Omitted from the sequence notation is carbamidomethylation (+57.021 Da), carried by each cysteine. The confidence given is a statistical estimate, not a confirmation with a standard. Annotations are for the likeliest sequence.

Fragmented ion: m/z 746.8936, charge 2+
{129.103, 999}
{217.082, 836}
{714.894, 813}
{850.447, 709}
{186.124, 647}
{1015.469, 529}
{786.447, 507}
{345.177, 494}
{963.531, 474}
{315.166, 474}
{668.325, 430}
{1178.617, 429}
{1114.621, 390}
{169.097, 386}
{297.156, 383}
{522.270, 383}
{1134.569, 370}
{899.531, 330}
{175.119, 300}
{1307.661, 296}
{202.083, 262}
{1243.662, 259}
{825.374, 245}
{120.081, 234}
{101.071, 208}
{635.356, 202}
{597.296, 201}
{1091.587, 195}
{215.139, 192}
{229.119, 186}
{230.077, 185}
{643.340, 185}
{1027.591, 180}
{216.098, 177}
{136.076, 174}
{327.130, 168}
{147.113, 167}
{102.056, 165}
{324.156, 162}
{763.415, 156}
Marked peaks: 101.07 imm(Q), 102.06 imm(E), 169.10 b2-NH3, 175.12 y1, 186.12 b2, 297.16 b3-H2O, 315.17 b3, 345.18 KES internal, 522.27 y4, 635.36 y5, 643.34 b6, 714.89 prec-CH4SO^2, 763.42 y6, 786.45 y7-CH4SO, 850.45 y7, 899.53 y8-CH4SO, 963.53 y8, 1027.59 y9-CH4SO, 1091.59 y9, 1114.62 y10-CH4SO, 1178.62 y10, 1243.66 y11-CH4SO, 1307.66 y11
Suggested sequence: GKESQLSQISM(ox)LR
Conf.: firm, 99%
Alternatives: none
Molecular formula: C61H109N19O22S; Calculated monoisotopic mass: 1491.7715 Da; Error: +0.7 ppm; Share of listed intensity explained: 61%; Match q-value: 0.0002; Precursor neutral mass: 1491.773 Da; Residues the ladder does not order: G1-K2, S10-L12

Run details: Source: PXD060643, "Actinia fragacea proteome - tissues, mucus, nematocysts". Taxonomy: Actinia fragacea. Conditions of this sample: extract: SDT buffer protein extract, trypsin digest. For digestion, trypsin was used. The instrument was Q Exactive HF, and the fragmentation method was HCD.